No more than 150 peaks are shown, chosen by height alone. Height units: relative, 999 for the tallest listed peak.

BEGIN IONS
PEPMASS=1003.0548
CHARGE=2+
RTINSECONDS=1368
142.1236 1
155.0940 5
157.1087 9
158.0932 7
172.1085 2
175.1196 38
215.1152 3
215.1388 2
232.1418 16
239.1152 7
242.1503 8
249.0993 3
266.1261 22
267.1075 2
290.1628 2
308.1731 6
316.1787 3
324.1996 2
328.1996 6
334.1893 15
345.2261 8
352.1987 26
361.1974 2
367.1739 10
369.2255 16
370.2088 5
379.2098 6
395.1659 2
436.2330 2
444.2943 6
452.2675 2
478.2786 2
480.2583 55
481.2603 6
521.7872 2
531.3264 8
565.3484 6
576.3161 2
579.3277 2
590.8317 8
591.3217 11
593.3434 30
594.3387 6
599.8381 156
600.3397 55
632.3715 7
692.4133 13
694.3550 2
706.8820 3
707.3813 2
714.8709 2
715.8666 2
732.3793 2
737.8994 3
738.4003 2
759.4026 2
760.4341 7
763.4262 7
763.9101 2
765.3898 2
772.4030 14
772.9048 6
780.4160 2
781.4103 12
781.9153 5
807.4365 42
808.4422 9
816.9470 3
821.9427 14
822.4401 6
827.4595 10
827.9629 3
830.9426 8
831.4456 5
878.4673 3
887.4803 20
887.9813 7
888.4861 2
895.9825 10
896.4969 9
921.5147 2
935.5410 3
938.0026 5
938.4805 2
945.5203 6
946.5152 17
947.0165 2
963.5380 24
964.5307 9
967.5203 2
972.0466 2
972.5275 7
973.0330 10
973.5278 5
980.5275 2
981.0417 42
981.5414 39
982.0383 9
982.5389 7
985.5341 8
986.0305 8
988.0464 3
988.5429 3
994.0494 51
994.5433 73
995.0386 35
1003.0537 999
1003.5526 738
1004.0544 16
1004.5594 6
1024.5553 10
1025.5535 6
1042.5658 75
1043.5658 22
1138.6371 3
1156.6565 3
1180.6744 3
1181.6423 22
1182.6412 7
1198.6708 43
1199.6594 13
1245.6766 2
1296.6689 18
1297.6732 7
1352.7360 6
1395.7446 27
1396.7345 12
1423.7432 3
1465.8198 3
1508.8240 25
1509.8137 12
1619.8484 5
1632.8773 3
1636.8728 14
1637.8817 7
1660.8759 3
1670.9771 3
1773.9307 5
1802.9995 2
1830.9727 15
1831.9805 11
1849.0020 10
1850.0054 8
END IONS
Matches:
* ITHQIVDRPGQQTSVIGR [99%]
Chemical formula: C85H145N29O27; Intensity explained: 90%; From protein: Pescadillo homolog (PES1, O00541); Residues: 373-390; Neutral mass: 2004.095 Da
Assigned peaks: [(175.1196, "y1"), (232.1418, "y2"), (345.2261, "y3"), (444.2943, "y4"), (531.3264, "y5"), (632.3715, "y6"), (760.4341, "y7"), (945.5203, "y9"), (1042.5658, "y10"), (521.7872, "y10^2"), (1198.6708, "y11"), (599.8381, "y11^2"), (706.8820, "y13^2"), (763.4262, "y14^2"), (827.4595, "y15^2"), (895.9825, "y16^2"), (946.5152, "y17^2"), (215.1388, "b2"), (352.1987, "b3"), (480.2583, "b4"), (593.3434, "b5"), (692.4133, "b6"), (807.4365, "b7"), (963.5380, "b8"), (1245.6766, "b11"), (737.8994, "b13^2"), (781.4103, "b14^2"), (1660.8759, "b15"), (830.9426, "b15^2"), (887.4803, "b16^2"), (1830.9727, "b17"), (157.1087, "y1-18"), (158.0932, "y1-17"), (215.1152, "y2-17"), (328.1996, "y3-17"), (1024.5553, "y10-18"), (1180.6744, "y11-18"), (1181.6423, "y11-17"), (590.8317, "y11-18^2"), (591.3217, "y11-17^2"), (1296.6689, "y12-17"), (1395.7446, "y13-17"), (1508.8240, "y14-17"), (1636.8728, "y15-17"), (1773.9307, "y16-17"), (938.0026, "y17-17^2"), (334.1893, "b3-18"), (576.3161, "b5-17"), (772.4030, "b14-18^2"), (821.9427, "b15-18^2"), (324.1996, "a3"), (565.3484, "a5"), (935.5410, "a8"), (1632.8773, "a15"), (1802.9995, "a17"), (994.0494, "parent-18^2"), (994.5433, "parent-17^2"), (1003.0537, "parent^2"), (239.1152, "int TH"), (242.1503, "int QI"), (266.1261, "int HQ"), (367.1739, "int THQ"), (379.2098, "int HQI"), (478.2786, "int HQIV"), (481.2603, "b4+i"), (600.3397, "y11^2+i"), (707.3813, "y13^2+i"), (738.4003, "b13^2+i"), (772.9048, "b14-18^2+i"), (781.9153, "b14^2+i"), (808.4422, "b7+i"), (822.4401, "b15-18^2+i"), (827.9629, "y15^2+i"), (831.4456, "b15^2+i"), (887.9813, "b16^2+i"), (888.4861, "b16^2+2i"), (947.0165, "y17^2+i"), (995.0386, "parent-17^2+i"), (1003.5526, "parent^2+i"), (1004.0544, "parent^2+2i"), (1004.5594, "parent^2+3i"), (1025.5535, "y10-18+i"), (1043.5658, "y10+i"), (1182.6412, "y11-17+i"), (1297.6732, "y12-17+i"), (1637.8817, "y15-17+i"), (1831.9805, "b17+i")]

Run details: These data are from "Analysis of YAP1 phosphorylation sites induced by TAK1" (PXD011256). Sampled organism(s): Homo sapiens. The protease here was trypsin. The spectra come from LTQ Orbitrap Elite, and fragmentation was by HCD.